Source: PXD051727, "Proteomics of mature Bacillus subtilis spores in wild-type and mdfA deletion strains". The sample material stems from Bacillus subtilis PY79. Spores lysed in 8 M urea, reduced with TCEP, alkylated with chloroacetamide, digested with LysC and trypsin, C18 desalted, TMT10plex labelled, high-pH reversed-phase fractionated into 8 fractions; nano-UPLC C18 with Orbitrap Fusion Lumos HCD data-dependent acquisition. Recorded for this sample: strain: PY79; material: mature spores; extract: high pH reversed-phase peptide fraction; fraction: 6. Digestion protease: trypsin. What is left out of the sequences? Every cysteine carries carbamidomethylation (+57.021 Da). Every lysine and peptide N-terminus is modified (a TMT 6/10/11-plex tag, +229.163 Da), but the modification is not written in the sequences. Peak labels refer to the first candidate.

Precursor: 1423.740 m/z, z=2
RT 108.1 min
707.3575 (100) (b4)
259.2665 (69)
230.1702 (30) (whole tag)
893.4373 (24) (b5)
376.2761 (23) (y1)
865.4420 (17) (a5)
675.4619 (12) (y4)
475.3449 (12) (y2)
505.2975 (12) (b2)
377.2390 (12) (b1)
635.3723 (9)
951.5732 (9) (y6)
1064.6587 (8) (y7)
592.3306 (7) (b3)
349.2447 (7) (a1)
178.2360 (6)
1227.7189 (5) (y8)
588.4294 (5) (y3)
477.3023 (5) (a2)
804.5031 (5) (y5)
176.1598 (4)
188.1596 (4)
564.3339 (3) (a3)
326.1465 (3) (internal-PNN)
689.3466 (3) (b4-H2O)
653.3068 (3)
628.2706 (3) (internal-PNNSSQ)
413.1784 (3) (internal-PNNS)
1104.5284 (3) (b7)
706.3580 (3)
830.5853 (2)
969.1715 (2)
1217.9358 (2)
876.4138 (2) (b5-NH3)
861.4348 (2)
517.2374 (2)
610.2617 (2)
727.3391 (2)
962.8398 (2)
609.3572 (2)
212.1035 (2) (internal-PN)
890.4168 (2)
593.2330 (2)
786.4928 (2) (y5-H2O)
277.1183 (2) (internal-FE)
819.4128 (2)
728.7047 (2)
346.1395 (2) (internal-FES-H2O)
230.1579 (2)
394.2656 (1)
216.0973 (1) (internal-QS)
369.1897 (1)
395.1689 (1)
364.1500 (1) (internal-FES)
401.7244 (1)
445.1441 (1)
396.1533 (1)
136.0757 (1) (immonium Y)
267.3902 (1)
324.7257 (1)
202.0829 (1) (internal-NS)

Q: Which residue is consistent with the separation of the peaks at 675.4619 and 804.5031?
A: Here the gap is 129.0412, a match for glutamate (E) with its residue mass of 129.0426.

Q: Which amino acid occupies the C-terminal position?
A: K, that is, lysine.

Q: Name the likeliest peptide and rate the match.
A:
  FQSDWPNNSSQVYLFESLVK | 0.99

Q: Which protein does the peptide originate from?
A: Sporulation protein YdcC (ydcC, P96619), residues 110 to 129.

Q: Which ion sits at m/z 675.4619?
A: m/z 675.4619: y4, the last 4 residues (SLVK), charge 1+.